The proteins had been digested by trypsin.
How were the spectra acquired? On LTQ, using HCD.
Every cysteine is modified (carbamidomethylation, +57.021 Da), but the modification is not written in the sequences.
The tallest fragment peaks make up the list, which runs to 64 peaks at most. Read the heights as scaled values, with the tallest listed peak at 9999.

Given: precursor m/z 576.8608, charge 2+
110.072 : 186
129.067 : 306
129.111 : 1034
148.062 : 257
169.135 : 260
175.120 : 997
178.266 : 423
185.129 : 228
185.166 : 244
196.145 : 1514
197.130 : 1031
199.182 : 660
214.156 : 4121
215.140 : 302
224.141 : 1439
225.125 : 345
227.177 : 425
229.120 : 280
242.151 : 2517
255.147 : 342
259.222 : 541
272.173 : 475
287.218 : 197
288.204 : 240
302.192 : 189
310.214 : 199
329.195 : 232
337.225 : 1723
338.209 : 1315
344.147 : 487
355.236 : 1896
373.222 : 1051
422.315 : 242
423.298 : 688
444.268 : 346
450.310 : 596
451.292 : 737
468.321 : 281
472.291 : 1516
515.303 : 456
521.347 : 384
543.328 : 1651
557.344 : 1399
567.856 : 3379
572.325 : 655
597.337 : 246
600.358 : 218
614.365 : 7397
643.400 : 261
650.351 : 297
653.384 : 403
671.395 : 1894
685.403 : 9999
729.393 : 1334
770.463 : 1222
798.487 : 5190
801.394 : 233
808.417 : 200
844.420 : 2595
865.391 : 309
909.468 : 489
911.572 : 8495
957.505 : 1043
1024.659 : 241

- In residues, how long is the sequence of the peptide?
  Residue count: 11.

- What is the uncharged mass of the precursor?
  1151.707 Da, where the mass equals 2 times (m/z − 1.00728).

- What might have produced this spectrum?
  QILIAGPTALR
Chance of being right: 99%
Next best: -

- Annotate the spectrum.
  y7+ 685.403
y9+ 911.572
y6+ 614.365
y8+ 798.487
a2+ 214.156
prec-H2O++ 567.856
b2+ 242.151
b3+ 355.236
b3-H2O+ 337.225
b2-H2O+ 224.141
y5+ 557.344
b3-NH3+ 338.209
y1+ 175.120
b4-NH3+ 451.292
IL-CO internal 199.182
b4-H2O+ 450.310
IL internal 227.177
b5-H2O+ 521.347
b2-NH3+ 225.125
AG internal 129.067
b4+ 468.321
y6-NH3+ 597.337
y10+ 1024.659
y2+ 288.204
IA internal 185.129

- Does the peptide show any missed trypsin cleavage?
  None.

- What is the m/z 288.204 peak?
  It is y2+ at m/z 288.204: the last 2 residues (LR), charge 1+.

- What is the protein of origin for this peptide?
  ABC transporter protein (RHE_CH02346, Q2K7R0), residues 56 to 66.